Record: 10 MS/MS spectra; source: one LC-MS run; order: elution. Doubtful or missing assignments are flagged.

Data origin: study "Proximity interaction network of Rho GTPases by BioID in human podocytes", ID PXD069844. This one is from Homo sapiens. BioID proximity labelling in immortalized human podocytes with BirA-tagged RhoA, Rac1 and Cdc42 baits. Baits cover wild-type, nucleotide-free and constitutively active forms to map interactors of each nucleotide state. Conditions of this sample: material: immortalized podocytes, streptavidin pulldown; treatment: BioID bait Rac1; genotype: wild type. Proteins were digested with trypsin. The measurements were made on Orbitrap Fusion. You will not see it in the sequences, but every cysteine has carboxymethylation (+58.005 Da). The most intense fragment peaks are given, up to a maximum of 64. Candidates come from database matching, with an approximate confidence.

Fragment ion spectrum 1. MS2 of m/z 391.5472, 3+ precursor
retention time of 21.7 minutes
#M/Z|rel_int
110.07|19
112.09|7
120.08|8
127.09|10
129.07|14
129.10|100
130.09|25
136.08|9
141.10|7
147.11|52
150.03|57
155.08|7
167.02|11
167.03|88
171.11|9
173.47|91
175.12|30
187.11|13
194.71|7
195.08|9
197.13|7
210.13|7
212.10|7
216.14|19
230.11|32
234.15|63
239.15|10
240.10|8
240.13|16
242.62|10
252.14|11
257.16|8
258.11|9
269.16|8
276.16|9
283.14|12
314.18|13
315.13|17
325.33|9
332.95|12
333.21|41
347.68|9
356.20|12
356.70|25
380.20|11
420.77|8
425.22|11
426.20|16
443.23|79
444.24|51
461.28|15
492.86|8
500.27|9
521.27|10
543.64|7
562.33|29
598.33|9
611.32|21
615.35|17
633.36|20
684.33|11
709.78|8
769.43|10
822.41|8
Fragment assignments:
147.11 y1 +K
234.15 y2 +S
333.21 y3 +V
461.28 y4 +Q
562.33 y5 +T
633.36 y6 +A
257.16 b2 +KQ
443.23 b4 +EG
611.32 b6 +PA
129.10 y1-H2O
130.09 y1-NH3
216.14 y2-H2O
444.24 y4-NH3
615.35 y6-H2O
356.70 y7-H2O++
769.43 y8-H2O
239.15 b2-H2O
240.13 b2-NH3
120.08 b2-H2O++
425.22 b4-H2O
426.20 b4-NH3
347.68 b7-H2O++
822.41 b8-H2O
127.09 internal GP-CO
155.08 internal GP
187.11 internal VS
212.10 internal TQ-H2O
230.11 internal TQ
258.11 internal QE
315.13 internal QEG
Assignment: KQEGPATQVSK, 0.99

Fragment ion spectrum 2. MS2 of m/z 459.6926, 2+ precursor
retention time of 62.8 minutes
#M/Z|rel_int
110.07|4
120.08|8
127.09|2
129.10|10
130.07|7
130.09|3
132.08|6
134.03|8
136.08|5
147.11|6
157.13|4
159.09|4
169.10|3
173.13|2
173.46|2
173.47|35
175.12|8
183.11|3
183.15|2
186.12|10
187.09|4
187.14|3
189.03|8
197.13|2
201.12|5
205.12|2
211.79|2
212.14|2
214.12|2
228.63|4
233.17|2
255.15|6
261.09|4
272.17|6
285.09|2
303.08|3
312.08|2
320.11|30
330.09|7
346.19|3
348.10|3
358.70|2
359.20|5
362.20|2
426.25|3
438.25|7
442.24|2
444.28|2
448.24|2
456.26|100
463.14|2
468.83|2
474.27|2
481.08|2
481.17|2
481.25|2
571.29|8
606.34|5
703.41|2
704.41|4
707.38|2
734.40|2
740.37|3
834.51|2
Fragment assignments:
175.12 y1 +R
272.17 y2 +P
359.20 y3 +S
456.26 y4 +P
228.63 y4++
571.29 y5 +D
348.10 b2 +CW
255.15 y2-NH3
438.25 y4-H2O
330.09 b2-H2O
134.03 a1
320.11 a2
159.09 Imm-W
Assignment: CWDPSPR, 0.99

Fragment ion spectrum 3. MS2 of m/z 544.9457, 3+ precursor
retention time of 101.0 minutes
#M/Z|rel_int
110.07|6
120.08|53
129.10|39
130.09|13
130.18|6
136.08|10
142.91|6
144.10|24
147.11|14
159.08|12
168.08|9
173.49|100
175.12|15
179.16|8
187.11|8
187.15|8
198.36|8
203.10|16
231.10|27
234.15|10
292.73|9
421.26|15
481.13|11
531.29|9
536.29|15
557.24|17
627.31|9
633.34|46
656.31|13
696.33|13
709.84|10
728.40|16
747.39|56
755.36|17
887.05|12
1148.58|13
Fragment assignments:
175.12 y1 +R
421.26 y3 +FV
536.29 y4 +D
633.34 y5 +P
747.39 y6 +N
231.10 b2 +TE
755.36 b7-H2O
203.10 a2
120.08 Imm-F
Assignment: TEVIDNTLNPDFVR, 0.90

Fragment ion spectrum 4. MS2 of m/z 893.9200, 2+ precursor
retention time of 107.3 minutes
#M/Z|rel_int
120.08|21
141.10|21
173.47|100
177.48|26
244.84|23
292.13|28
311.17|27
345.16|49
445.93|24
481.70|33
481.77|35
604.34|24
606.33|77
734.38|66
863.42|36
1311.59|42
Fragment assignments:
606.33 y6
734.38 y8 +GA
863.42 y9 +E
1311.59 y13
292.13 b3 +GFS
345.16 b4-H2O
120.08 Imm-F
Assignment: GFSAISCTVEGAPASFGK, 0.90

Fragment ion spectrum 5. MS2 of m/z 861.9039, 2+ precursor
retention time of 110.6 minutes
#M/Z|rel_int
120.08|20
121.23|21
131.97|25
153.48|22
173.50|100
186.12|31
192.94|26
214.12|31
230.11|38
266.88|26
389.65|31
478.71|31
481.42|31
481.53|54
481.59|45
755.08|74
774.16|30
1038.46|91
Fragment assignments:
1038.46 y8
214.12 b2 +NV
186.12 a2
120.08 Imm-F
Assignment: NVTQIEPFCLETDR, 0.60

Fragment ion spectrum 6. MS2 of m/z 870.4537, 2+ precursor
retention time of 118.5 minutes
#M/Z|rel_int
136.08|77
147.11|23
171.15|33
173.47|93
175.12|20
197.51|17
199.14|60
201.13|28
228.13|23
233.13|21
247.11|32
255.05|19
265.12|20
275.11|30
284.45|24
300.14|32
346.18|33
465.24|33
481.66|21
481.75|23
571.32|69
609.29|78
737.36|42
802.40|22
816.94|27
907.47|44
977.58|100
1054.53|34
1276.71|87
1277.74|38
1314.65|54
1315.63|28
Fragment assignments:
147.11 y1 +K
609.29 y5
737.36 y7 +GA
907.47 y9 +GL
1054.53 y10 +F
1314.65 y12 +PY
199.14 b2 +VV
171.15 a2
228.13 internal GLG
136.08 Imm-Y
Assignment: VVINPYFGLGAPDYSK, 0.90

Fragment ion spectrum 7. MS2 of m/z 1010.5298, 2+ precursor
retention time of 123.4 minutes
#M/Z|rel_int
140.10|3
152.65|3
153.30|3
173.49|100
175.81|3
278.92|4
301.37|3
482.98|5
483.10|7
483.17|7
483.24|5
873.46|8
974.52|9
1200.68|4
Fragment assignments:
873.46 y9
974.52 y10 +T
1200.68 y12 +LI
Assignment: ESLETLM[+15.9949]LITPADSGSVLK, 0.60

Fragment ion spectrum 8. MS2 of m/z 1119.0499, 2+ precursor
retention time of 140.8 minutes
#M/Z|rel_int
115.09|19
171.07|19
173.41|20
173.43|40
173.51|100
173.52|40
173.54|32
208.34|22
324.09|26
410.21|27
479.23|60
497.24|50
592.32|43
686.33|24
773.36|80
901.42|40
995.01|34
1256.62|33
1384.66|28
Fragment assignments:
686.33 y5
773.36 y6 +S
901.42 y7 +Q
1256.62 y10 +NQL
1384.66 y11 +Q
410.21 b4
497.24 b5 +S
479.23 b5-H2O
592.32 b6-H2O
Assignment: [-17.0265]-QLANSLSGVQNQLQSFNSYR, 0.90

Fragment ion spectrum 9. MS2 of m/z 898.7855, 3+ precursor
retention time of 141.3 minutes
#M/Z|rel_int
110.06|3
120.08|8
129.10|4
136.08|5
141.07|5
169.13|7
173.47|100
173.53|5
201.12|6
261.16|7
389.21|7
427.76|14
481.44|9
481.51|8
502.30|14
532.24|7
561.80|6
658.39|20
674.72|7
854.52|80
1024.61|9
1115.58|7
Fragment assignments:
261.16 y2 +NK
389.21 y3 +Q
502.30 y4 +L
658.39 y6 +GV
854.52 y8 +PV
427.76 y8++
1024.61 y10 +GI
532.24 b6
129.10 y1-H2O
120.08 Imm-F
136.08 Imm-Y
Assignment: NSSSGVSPLYSPVSFCGIPVGVLQNK, 0.90

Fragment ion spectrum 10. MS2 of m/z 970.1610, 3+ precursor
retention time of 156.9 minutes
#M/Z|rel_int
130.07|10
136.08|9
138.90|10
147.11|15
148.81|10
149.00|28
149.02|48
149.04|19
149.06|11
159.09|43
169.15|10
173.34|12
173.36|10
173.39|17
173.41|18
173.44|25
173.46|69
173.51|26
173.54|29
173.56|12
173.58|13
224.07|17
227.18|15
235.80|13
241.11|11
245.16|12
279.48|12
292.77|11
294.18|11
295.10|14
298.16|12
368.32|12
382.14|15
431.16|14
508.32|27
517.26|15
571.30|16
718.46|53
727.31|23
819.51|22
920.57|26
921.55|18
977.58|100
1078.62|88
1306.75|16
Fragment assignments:
147.11 y1 +K
508.32 y4 +TFI
718.46 y6 +PL
819.51 y7 +T
920.57 y8 +T
977.58 y9 +G
1078.62 y10 +T
1306.75 y12 +DI
227.18 b2 +LL
727.31 internal PAQWED
159.09 Imm-W
Assignment: LLCSITGGTSPAQWEDITGTTPLTFIK, 0.90